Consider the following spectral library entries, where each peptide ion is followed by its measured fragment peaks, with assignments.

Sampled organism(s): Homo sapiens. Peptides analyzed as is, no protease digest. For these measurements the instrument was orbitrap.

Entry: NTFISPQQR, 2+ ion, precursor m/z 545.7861
615.322 = 100.0 <y5>
728.405 = 78.0 <y6>
875.474 = 67.5 <y7>
528.289 = 43.4 <y4>
120.081 = 37.9 <imm. F>
216.098 = 26.5 <b2>
188.103 = 22.5 <a2>
175.120 = 14.8 <y1>
363.168 = 14.0 <b3>
345.156 = 13.0 <b3-H2O>
171.076 = 11.0
774.445 = 10.5
143.082 = 9.1
198.088 = 8.7 <b2-H2O>
86.097 = 8.4 <imm. L/I>
511.262 = 7.7 <y4-NH3>
233.165 = 7.5 <FI-CO internal>
318.146 = 6.1
317.162 = 6.0
515.292 = 5.4
527.296 = 4.8
873.513 = 4.2
986.500 = 4.2
221.129 = 3.9 <TF-CO internal>
88.040 = 3.4
185.092 = 3.3 <SP internal>
249.123 = 3.2 <TF internal>
346.143 = 3.2 <b3-NH3>
598.298 = 3.1 <y5-NH3>
201.124 = 2.9 <IS internal>
217.528 = 2.9
136.076 = 2.8
335.172 = 2.8 <a3>
129.067 = 2.7
327.146 = 2.6
87.056 = 2.5 <a1>
514.271 = 2.4
187.108 = 2.4
191.085 = 2.4
219.080 = 2.2
313.187 = 2.1
110.072 = 2.1
431.233 = 2.0 <y3>
858.441 = 2.0 <y7-NH3>
84.045 = 1.7 <imm. Q-NH3>
510.272 = 1.6
493.248 = 1.5
687.385 = 1.4
606.273 = 1.4
717.437 = 1.4
348.195 = 1.3 <FIS internal>
261.160 = 1.3 <FI internal>
254.116 = 1.3
308.166 = 1.2 <y5²⁺>
304.015 = 1.2
585.312 = 1.1
264.647 = 1.1 <y4²⁺>
371.197 = 1.1
259.107 = 1.1
890.452 = 1.1
129.102 = 1.1
285.086 = 1.0
Estimated confidence: confident

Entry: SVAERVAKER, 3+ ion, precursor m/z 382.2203
958.544 = 100.0 <y8>
159.113 = 25.4 <a2>
941.519 = 8.4 <y8-NH3>
1057.615 = 7.8 <y9>
175.119 = 4.2 <y1>
187.108 = 4.1 <b2>
887.507 = 3.9 <y7>
758.463 = 3.6 <y6>
114.092 = 1.8
784.433 = 1.7
343.707 = 1.7
87.056 = 1.6
458.731 = 1.4
602.364 = 1.3 <y5>
401.220 = 1.2
Estimated confidence: confident

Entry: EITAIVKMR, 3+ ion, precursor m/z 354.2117
646.409 = 100.0 <y5>
197.129 = 88.4
533.323 = 81.7 <y4>
86.097 = 79.4 <imm. L/I>
818.492 = 64.0 <y7>
717.452 = 58.8 <y6>
434.256 = 47.9 <y3>
187.108 = 32.3
145.097 = 27.1 <TA-CO internal>
129.066 = 23.3
173.093 = 22.7 <TA internal>
74.060 = 19.0 <imm. T>
336.201 = 18.1
129.103 = 16.6
84.045 = 14.9 <imm. E-H2O>
157.134 = 14.7 <AI-CO internal>
419.205 = 14.4
215.139 = 12.6 <a2>
306.161 = 11.4 <y2>
267.165 = 11.1 <y4²⁺>
175.120 = 10.7 <y1>
423.747 = 10.1
587.294 = 9.6
147.113 = 9.6
286.176 = 8.7 <ITA internal>
84.082 = 8.1 <imm. K-NH3>
326.169 = 7.5 <b3-H2O>
428.288 = 7.3
185.165 = 7.1 <IV-CO internal>
130.087 = 7.0
800.484 = 6.7 <y7-H2O>
672.380 = 6.7
102.055 = 6.3 <a1>
185.129 = 6.0 <AI internal>
215.105 = 5.2
225.123 = 5.0 <b2-H2O>
122.082 = 4.9
700.381 = 4.9
127.087 = 4.8
169.097 = 4.7
216.864 = 4.4
213.160 = 4.2 <IV internal>
308.158 = 4.1
104.071 = 4.1
227.175 = 3.9
120.082 = 3.9
202.108 = 3.7
260.197 = 3.6
142.086 = 3.2
347.217 = 3.2
559.296 = 3.0
336.146 = 3.0
169.134 = 2.8
241.155 = 2.8
101.072 = 2.5
379.199 = 2.4
88.040 = 2.3
351.207 = 1.9
187.145 = 1.8
273.503 = 1.7 <y7³⁺>
209.118 = 1.7 <y3-NH3²⁺>
516.298 = 1.7 <y4-NH3>
417.229 = 1.7 <y3-NH3>
170.118 = 1.7
Estimated confidence: confident